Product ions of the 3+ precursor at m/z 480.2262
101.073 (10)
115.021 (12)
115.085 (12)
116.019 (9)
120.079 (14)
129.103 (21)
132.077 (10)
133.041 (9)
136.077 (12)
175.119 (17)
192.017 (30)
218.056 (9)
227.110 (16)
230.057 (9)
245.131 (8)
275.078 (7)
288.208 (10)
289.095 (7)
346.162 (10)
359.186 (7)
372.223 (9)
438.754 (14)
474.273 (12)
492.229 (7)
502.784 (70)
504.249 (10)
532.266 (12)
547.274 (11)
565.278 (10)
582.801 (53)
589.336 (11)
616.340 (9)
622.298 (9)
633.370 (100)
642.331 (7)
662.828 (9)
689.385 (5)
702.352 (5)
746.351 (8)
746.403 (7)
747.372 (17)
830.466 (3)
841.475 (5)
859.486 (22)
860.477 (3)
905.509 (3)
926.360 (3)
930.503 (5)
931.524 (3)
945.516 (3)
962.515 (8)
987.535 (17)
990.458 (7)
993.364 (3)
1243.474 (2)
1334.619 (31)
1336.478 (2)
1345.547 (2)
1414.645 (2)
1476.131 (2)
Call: NC(cam)C(cam)GASRPFTLR
Posterior probability: 99%
Mods: carbamidomethylation on C2 and carbamidomethylation on C3 | Formula: C58H95N21O18S2 | Theoretical neutral mass: 1437.6605 Da | Precursor mass error: -2.6 ppm | Share of listed intensity explained: 50% | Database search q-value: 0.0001 | Order taken from the database: S6-R7, P8-T10
Assigned peaks: immonium F 120.079, immonium C(cam) 133.041, y1 175.119, b2 275.078, y2 288.208, internal-C(cam)GA 289.095, y3-17 372.223, y7^2+ 438.754, y8^2+ 474.273, y9^2+ 502.784, y10^2+ 582.801, y5-17 616.340, y5 633.370, y11^2+ 662.828, y7-17 859.486, y8-17 930.503, y9-17 987.535

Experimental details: The material is from Oryctolagus cuniculus cuniculus. Experimental condition: strain: paternal line R; material: spermatozoa. The proteins underwent trypsin digestion. These spectra were measured on TripleTOF 5600.